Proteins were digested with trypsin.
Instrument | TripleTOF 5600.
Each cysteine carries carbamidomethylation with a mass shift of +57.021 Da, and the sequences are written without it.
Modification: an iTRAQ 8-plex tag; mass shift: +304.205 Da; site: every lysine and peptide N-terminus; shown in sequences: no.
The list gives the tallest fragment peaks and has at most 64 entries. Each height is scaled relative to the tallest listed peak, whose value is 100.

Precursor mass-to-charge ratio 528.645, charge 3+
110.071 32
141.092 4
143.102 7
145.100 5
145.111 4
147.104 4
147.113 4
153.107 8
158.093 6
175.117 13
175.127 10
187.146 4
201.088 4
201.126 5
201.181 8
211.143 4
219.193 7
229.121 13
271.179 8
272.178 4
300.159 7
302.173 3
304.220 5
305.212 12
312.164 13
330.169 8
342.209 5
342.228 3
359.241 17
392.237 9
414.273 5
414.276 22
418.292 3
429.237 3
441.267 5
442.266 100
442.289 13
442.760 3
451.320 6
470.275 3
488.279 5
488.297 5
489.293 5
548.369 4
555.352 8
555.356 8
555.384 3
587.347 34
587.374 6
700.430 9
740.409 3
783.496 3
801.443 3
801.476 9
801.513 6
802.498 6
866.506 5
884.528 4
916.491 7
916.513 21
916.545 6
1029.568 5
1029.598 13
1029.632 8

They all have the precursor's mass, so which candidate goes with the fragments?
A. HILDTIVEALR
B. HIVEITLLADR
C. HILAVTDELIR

Option: A; peptide: HILDTIVEALR. Ion types: b and y; matched: 13 for A, 7 for B and 5 for C.

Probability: 99%
Fragment assignments:
  442.266 b1+
  587.347 y5+
  110.071 imm. H
  414.276 a1+
  916.513 y8+
  359.241 y3+
  175.117 y1+
  1029.598 y9+
  305.212 cleaved tag
  801.476 y7+
  700.430 y6+
  392.237 b4++
  555.356 b2+
  271.179 y2-NH3+
  158.093 y1-NH3+
  866.506 b5-H2O+
  342.209 y3-NH3+
  488.279 y4+
  201.088 int EA
  884.528 b5+
  470.275 y4-H2O+
  429.237 int DTIV
  442.760 b5++